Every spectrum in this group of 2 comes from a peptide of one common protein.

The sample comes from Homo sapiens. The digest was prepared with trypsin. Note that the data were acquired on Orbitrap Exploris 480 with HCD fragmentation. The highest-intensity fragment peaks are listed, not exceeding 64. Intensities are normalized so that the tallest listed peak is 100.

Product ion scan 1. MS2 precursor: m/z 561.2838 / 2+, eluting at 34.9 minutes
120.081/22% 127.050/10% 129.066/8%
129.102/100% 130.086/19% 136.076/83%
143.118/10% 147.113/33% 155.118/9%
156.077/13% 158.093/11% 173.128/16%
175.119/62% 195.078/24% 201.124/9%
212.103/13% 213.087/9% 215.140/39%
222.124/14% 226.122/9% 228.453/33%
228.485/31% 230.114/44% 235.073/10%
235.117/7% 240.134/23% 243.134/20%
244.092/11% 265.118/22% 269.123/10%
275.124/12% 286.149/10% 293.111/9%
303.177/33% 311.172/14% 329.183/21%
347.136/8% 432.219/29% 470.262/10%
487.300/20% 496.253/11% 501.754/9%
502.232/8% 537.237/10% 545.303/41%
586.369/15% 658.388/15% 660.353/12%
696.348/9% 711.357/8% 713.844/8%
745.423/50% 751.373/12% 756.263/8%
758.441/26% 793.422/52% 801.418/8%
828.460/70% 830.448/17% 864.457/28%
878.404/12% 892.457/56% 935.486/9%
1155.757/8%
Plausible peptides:
* TQM(ox)SILEQR (confidence 99%)
Peak labels: 158.093 [y1-NH3] | 175.119 [y1] | 212.103 [b2-H2O] | 213.087 [b2-NH3] | 230.114 [b2] | 286.149 [y2-NH3] | 303.177 [y2] | 432.219 [y3] | 501.754 [y8-H2O(2+)] | 545.303 [y4] | 658.388 [y5] | 745.423 [y6] | 828.460 [y7-CH4SO] | 892.457 [y7]

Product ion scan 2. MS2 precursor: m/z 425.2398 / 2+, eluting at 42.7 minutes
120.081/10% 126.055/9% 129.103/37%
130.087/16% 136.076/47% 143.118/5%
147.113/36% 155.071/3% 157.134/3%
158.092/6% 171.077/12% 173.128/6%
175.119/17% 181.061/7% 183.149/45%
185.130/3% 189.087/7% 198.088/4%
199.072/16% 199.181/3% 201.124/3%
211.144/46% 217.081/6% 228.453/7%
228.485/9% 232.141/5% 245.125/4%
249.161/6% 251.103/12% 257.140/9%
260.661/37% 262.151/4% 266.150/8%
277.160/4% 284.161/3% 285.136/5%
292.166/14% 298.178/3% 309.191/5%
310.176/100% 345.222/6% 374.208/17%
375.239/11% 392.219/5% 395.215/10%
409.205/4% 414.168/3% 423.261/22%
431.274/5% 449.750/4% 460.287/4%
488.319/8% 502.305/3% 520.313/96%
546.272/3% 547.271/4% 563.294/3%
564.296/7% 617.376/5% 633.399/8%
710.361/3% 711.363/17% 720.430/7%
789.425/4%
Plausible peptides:
* ESLPIYK (confidence 99%)
Peak labels: 129.103 [y1-H2O] | 130.087 [y1-NH3] | 136.076 [immonium Y] | 147.113 [y1] | 173.128 [int SL-CO] | 183.149 [int LP-CO] | 189.087 [a2] | 199.072 [b2-H2O] | 201.124 [int SL] | 211.144 [int LP] | 217.081 [b2] | 260.661 [y4(2+)] | 292.166 [y2-H2O] | 298.178 [int SLP] | 310.176 [y2] | 374.208 [int PIY] | 409.205 [b4-H2O] | 423.261 [y3] | 502.305 [y4-H2O] | 520.313 [y4] | 633.399 [y5] | 720.430 [y6]

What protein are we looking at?
ATP-dependent RNA helicase DHX8 (DHX8, Q14562).

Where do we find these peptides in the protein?
TQMSILEQR (554-562), ESLPIYK (563-569).

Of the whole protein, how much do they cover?
Coverage 1% (16/1220 residues).